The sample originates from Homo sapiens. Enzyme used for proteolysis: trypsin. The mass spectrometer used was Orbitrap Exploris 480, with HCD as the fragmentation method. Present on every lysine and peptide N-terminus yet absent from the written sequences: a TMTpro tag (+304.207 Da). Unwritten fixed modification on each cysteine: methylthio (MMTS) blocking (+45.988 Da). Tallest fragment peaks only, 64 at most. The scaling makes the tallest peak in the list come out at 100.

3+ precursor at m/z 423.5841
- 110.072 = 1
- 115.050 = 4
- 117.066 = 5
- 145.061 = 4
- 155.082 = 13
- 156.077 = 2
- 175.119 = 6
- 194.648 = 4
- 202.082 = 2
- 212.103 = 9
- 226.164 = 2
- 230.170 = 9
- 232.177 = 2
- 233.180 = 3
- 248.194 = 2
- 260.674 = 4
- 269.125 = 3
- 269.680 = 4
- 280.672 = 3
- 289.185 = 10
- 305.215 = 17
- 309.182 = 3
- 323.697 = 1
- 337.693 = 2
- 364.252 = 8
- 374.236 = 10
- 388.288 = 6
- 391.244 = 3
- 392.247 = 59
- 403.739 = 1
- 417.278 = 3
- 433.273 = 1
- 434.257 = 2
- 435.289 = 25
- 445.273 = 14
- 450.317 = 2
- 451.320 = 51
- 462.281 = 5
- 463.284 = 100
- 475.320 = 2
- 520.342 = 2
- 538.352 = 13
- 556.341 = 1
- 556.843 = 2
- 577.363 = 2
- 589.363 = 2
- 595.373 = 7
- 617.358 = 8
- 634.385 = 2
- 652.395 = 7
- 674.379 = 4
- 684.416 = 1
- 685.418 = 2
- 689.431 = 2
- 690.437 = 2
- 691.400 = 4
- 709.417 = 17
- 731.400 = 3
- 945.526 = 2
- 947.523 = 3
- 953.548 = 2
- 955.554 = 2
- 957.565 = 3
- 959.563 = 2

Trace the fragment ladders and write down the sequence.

A neutral mass of 1267.730 Da follows from the precursor at m/z 423.5841 with charge 3+.

We read the y series from the C-terminus, starting from water plus a proton (19.018):
y1 451.320: +432.302 = K(+304.21)
y2 538.352: +87.032 = S
y3 595.373: +57.021 = G
y4 652.395: +57.022 = G
y5 709.417: +57.022 = G
Subtract the last y ion from the whole peptide (MH+): 559.32 = an open gap

Here is the b series, read from the N-terminus and starting from a proton (1.007):
b1 392.247: +391.240 = S with the terminal +304.21
b2 463.284: +71.037 = A
b4 617.358: +154.074 = a gap (could be G + P, in either order)
b5 674.379: +57.021 = G
b6 731.400: +57.021 = G
How far from the last b ion to MH+ minus water? 519.33 = a gap (could be K(+304.21) + S, in either order)

Given the precursor mass, the b ion at 463.284 and the y ion at 709.417 break bonds that are 97.04 apart: P

The peptide matched here is SAPGGGSK; its mass is calculated as 1267.738 Da.

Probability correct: 0.99
Identified fragments: b2 463.28, b1 392.25, y1 451.32, a2 435.29, y5 709.42, cleaved tag 305.22, b2-H2O 445.27, int. PG 155.08, y2 538.35, y3-H2O++ 289.19, int. PGG 212.10, b4 617.36, a1 364.25, y3 595.37, y4 652.40, int. GS-CO 117.07, y5-H2O 691.40, y2++ 269.68, b5 674.38, int. GS 145.06, int. GG 115.05, y2-H2O++ 260.67, b6 731.40, int. PGGG 269.13, y1++ 226.16, int. GGS 202.08, y4-H2O 634.39, a4 589.36, y3-H2O 577.36, y2-H2O 520.34, y6++ 403.74